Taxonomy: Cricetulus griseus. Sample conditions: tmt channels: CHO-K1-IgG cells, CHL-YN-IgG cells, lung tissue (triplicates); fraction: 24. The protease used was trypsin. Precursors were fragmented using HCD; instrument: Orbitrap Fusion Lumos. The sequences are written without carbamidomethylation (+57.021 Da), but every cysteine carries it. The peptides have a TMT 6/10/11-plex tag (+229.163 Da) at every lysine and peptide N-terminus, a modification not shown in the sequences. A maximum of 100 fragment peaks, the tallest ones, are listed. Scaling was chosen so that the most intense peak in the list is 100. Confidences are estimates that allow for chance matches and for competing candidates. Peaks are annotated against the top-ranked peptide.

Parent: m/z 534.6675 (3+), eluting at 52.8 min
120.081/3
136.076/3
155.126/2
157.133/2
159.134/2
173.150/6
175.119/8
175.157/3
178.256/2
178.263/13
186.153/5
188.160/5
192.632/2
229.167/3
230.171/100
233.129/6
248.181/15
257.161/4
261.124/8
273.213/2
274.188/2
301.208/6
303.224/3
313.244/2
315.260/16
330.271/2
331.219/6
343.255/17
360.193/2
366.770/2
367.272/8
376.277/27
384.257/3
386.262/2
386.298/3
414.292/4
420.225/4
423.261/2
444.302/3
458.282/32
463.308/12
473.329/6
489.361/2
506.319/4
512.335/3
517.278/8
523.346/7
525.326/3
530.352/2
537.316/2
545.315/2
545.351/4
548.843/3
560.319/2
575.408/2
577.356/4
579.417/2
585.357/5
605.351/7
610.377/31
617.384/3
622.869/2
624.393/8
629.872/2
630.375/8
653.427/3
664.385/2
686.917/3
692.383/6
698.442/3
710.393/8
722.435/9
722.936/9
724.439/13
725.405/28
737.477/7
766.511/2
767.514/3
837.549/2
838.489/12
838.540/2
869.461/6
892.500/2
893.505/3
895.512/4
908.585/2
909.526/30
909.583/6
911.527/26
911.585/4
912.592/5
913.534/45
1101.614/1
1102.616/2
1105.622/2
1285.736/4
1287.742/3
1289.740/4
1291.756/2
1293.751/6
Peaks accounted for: 376.277 y1 +K; 367.272 y2^2+ +K; 548.843 y5^2+ +FTD; 630.375 y6^2+ +Y; 343.255 b1 +I; 506.319 b2 +Y; 869.461 b5 +FTD; 605.351 b6-17^2+; 315.260 a1; 120.081 Imm-F; 136.076 Imm-Y; 230.171 cleaved tag
Candidate: IYFTDKK, probability 0.90
Mods: only the fixed ones
Theoretical neutral mass: 1600.9797 Da
Matched intensity: 27%
Bonds covered: 4 of 6
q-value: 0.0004
Measured neutral mass: 1600.981 Da